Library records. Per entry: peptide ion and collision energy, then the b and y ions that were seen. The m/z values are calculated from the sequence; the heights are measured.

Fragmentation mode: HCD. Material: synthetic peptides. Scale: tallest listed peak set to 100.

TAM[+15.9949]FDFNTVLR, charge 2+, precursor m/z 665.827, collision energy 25
173.092	12	b2
175.119	8	y1
288.203	10	y2
320.127	16	b3
387.271	6	y3
467.196	5	b4
488.319	8	y4
579.784	100	y9^2
582.223	7	b5
602.362	17	y5
615.303	11	y10^2
729.291	2	b6
749.430	25	y6
843.334	1	b7
864.457	43	y7
1011.526	66	y8
1158.561	18	y9

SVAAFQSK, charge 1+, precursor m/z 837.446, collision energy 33
147.113	7	y1
187.108	35	b2
234.145	35	y2
258.145	100	b3
329.182	100	b4
362.203	44	y3
476.250	25	b5
509.272	67	y4
580.309	40	y5
604.309	6	b6
651.346	43	y6
691.341	4	b7
750.414	2	y7

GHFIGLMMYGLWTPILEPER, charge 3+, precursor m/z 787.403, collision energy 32
175.119	9	y1
195.088	13	b2
342.156	15	b3
401.214	25	y3
427.243	16	y7^2
455.240	6	b4
477.766	2	y8^2
512.262	5	b5
530.257	14	y4
625.346	12	b6
643.341	23	y5
853.478	100	y7
887.427	11	b8
954.525	29	y8
1050.490	5	b9
1107.511	15	b10
1140.605	14	y9
1220.595	15	b11
1310.710	4	y11

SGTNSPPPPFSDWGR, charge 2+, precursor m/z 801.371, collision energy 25
175.119	4	y1
232.140	2	y2
360.151	2	b4
418.220	4	y3
447.183	18	b5
481.230	6	y8^2
529.756	6	y9^2
544.236	7	b6
578.283	100	y10^2
621.799	5	y11^2
641.289	4	b7
678.820	6	y12^2
738.342	1	b8
864.400	4	y7
961.453	13	y8
1058.505	31	y9
1155.558	54	y10
1242.590	8	y11
1356.633	2	y12
1427.623	1	b14

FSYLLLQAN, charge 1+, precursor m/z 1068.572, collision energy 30
133.061	18	y1
204.098	8	y2
235.108	16	b2
332.156	23	y3
398.171	84	b3
445.241	12	y4
511.255	100	b4
624.339	63	b5
737.423	14	b6

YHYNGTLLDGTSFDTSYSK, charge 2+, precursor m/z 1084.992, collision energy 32
147.113	4	y1
234.145	14	y2
301.130	100	b2
397.208	7	y3
464.193	27	b3
484.240	8	y4
578.236	5	b4
585.288	20	y5
700.315	8	y6
736.305	7	b6
847.383	7	y7
849.389	8	b7
934.415	7	y8
962.473	7	b8
1003.461	4	y18^2
1092.484	17	y10
1207.511	12	y11
1320.595	10	y12
1433.679	5	y13
1591.749	7	y15
1705.792	7	y16
1868.855	6	y17

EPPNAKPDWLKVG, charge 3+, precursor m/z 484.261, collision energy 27
175.108	8	y2
227.103	4	b2
303.203	11	y3
407.727	13	y7^2
416.287	5	y4
471.774	19	y8^2
507.293	10	y9^2
564.314	24	y10^2
602.366	7	y5
612.840	100	y11^2
717.393	3	y6
814.446	18	y7
1013.578	1	y9

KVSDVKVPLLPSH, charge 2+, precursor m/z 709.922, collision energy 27
156.077	42	y1
228.171	5	b2
243.109	10	y2
315.203	2	b3
340.162	100	y3
430.230	11	b4
453.246	9	y4
529.298	14	b5
540.345	3	b10^2
566.330	1	y5
588.871	4	b11^2
596.340	12	y11^2
632.387	4	b12^2
645.874	9	y12^2
657.393	10	b6
663.382	40	y6
756.461	31	b7
762.451	9	y7
853.514	3	b8
890.546	10	y8
966.598	5	b9
989.614	7	y9
1079.682	46	b10
1104.641	2	y10
1176.735	1	b11
1191.673	9	y11
1263.767	6	b12
1290.742	1	y12

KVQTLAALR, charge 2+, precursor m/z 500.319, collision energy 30
175.119	16	y1
228.171	14	b2
272.184	1	y5^2
288.203	3	y2
356.229	6	b3
359.240	8	y3
386.737	3	y7^2
430.277	20	y4
457.277	1	b4
543.361	17	y5
570.361	3	b5
641.398	2	b6
644.409	42	y6
712.435	3	b7
772.468	100	y7
825.519	3	b8
871.536	52	y8

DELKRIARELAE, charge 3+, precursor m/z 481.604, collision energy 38
148.060	38	y1
219.098	11	y2
245.077	19	b2
321.682	1	b5^2
479.277	12	y8^2
491.793	5	b8^2
543.325	39	y9^2
556.315	13	b9^2
599.867	100	y10^2
612.857	10	b10^2
617.325	3	y5
642.357	1	b5
648.375	7	b11^2
664.388	16	y11^2
688.362	7	y6
801.446	9	y7